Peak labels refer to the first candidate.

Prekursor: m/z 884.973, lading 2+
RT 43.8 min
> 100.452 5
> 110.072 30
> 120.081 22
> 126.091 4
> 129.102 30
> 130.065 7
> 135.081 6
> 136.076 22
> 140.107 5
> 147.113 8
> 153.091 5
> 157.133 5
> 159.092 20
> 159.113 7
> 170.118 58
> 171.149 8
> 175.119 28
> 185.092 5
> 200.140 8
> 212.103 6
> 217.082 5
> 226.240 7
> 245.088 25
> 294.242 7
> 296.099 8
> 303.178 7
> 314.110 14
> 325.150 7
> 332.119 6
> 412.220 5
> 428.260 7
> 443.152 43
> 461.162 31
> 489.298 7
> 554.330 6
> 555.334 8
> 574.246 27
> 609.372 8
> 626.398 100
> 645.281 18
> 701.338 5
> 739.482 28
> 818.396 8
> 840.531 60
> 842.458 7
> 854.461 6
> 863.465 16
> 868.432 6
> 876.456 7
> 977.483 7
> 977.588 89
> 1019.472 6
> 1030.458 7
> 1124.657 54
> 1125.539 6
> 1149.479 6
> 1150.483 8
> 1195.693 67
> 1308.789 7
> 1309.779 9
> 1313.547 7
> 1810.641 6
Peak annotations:
m/z 110.07: imm H
m/z 120.08: imm F
m/z 175.12: y(1)
m/z 217.08: int. SE
m/z 245.09: b(3)
m/z 303.18: y(2)
m/z 314.11: b(4)-H2O
m/z 332.12: b(4)
m/z 443.15: b(5)-H2O
m/z 461.16: b(5)
m/z 489.30: y(8)(2+)
m/z 574.25: b(6)
m/z 609.37: y(5)-NH3
m/z 626.40: y(5)
m/z 645.28: b(7)
m/z 739.48: y(6)
m/z 840.53: y(7)
m/z 876.46: precursor-NH3(2+)
m/z 977.59: y(8)
m/z 1030.46: b(10)
m/z 1124.66: y(9)
m/z 1125.54: b(11)-H2O
m/z 1195.69: y(10)
m/z 1308.79: y(11)
Best hit: [+43.0058]-GGSSEIAFHTIPLIQR (high, 90%)
Modified residues: carbamylation on the N-terminus
Chemical formula: C78H125N23O24
Calculated mass: 1767.9268 Da
Intensity explained: 66%
Backbone bonds with an ion: 11 of 15
From protein: All-trans-retinol 13,14-reductase (Retsat, Q64FW2)
Measured neutral mass: 1767.931 Da

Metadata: The sample was prepared from Mus musculus. Recorded for this sample: strain: NIH3T3; material: cell lysate; extract: biotinylated 20(S)-hydroxycholesterol probe pulldown. Protease used: trypsin. Ion dissociation was performed by HCD.